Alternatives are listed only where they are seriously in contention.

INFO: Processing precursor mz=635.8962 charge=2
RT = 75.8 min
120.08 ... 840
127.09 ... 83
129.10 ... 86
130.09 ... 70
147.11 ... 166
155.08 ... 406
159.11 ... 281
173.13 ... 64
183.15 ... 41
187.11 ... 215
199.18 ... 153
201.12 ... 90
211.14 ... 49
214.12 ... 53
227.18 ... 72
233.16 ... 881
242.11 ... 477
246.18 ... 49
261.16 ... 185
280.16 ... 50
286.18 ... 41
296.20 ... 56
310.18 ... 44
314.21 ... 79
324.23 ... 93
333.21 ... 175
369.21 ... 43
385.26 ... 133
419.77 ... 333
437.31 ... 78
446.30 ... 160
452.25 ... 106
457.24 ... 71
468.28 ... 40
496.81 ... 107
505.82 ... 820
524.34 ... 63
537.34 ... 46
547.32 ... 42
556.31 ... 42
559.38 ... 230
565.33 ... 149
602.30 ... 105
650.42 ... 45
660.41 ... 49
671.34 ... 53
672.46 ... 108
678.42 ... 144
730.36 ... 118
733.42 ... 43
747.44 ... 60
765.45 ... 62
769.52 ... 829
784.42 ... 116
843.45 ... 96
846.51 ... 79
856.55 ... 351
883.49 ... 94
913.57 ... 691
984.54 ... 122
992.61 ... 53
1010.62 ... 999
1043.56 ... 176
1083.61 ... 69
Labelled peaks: y(1) 147.11, y(2) 246.18, y(3) 333.21, y(4) 446.30, y(5) 559.38, y(6) 672.46, y(7) 769.52, y(7)^2 385.26, y(8) 856.55, y(9) 913.57, y(10) 1010.62, y(10)^2 505.82, b(2) 261.16, y(1)-H2O 129.10, y(1)-NH3 130.09, y(8)-H2O^2 419.77, y(10)-H2O 992.61, y(10)-H2O^2 496.81, a(2) 233.16, int PG-CO 127.09, int PG 155.08, int SV-CO 159.11, int LS-CO 173.13, int LP-CO 183.15, int SV 187.11, int IL-CO 199.18, int LS 201.12, int LP 211.14, int IL 227.18, int PGS 242.11, int LLS-H2O 296.20, int LLS 314.21, int PIL 324.23, int PILL 437.31, int PGSPI 452.25, int PILLS 524.34, int PGSPIL 565.33, Imm-F 120.08
Peptide call: FLPGSPILLSVK (strong)
Molecular formula: C62H103N13O15
Monoisotopic mass: 1269.7697 Da
Precursor mass error: +6.4 ppm
Bond coverage: 10 of 11
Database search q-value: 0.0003
Species: Vibrio cholerae

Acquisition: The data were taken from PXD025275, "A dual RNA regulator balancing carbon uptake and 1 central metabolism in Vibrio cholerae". Source organism: Vibrio cholerae O1 biovar El Tor str. N16961. The sample: material: cell lysate immunoprecipitate; genotype: wild type with empty vector control; treatment: anti-FLAG pull-down; medium: LB; time: mid-log phase. Protease for the digest: trypsin. Setup: Q Exactive Plus, HCD.